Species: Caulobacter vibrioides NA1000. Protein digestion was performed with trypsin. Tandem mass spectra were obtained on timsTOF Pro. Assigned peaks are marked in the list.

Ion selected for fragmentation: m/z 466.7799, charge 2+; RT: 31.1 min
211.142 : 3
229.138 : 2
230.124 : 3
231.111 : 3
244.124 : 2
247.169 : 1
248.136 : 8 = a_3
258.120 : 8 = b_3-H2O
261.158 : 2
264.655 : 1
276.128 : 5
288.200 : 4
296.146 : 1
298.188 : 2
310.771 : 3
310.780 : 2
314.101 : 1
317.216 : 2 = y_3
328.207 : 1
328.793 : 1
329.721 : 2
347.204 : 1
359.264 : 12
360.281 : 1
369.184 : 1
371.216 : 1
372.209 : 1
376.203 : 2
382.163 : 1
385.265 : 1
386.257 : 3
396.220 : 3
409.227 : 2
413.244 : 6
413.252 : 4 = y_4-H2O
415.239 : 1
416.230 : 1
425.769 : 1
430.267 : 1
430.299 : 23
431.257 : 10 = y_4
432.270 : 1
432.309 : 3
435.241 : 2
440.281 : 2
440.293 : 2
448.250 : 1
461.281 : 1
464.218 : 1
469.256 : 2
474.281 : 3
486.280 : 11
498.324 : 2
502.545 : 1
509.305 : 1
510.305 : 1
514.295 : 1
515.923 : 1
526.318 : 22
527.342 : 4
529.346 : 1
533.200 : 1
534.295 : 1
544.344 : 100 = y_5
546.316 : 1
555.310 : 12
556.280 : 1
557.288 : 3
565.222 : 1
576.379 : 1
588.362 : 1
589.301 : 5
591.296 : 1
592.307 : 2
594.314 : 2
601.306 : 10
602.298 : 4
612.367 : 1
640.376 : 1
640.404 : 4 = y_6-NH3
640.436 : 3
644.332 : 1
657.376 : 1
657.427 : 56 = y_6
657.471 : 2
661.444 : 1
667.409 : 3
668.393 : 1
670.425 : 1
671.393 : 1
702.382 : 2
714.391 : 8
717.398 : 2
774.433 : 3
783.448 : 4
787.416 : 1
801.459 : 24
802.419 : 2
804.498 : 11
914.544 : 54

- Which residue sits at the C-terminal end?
  Lysine [K].

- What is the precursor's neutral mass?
  931.545 Da, the result of (m/z minus 1.00728) times 2.

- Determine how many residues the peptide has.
  The peptide has 9 residues.

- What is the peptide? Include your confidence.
  FGAIINAVK (prob. 0.95)

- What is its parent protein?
  Type II secretion pathway protein D (pulD, A0A0H3C3Y1), residues 460 to 468.